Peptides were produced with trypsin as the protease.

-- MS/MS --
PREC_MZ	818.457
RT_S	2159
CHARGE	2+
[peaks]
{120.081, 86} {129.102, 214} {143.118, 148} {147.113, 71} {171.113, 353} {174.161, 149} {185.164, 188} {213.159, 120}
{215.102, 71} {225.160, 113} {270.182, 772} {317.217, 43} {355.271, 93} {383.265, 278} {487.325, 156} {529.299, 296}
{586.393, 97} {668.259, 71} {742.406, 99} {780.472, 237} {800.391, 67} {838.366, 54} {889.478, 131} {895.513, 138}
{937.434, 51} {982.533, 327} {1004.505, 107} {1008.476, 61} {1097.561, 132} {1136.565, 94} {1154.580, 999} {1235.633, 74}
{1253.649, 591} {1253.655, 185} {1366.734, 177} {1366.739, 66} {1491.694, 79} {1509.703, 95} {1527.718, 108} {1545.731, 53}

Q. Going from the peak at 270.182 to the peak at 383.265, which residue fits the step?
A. With a residue mass of 113.084, leucine or isoleucine (L/I) matches the gap of 113.083.

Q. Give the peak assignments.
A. 147.11 is y1 +K, 317.22 is y3 +GI, 487.33 is y5 +GL, 586.39 is y6 +V, 780.47 is y8 +GH, 982.53 is y10 +SN[+0.9840], 1097.56 is y11 +D, 1154.58 is y12 +G, 1253.65 is y13 +V, 1366.73 is y14 +I, 171.11 is b2 +AV, 270.18 is b3 +V, 383.27 is b4 +I, 129.10 is y1-H2O, 1136.57 is y12-H2O, 1235.63 is y13-H2O, 143.12 is a2, 355.27 is a4, 185.16 is VI-CO internal, 213.16 is VI internal

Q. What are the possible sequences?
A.
1. AVVIVGDSN[+0.9840]GHVGLGIK - 0.98

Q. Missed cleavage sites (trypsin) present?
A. Missed cleavages: none.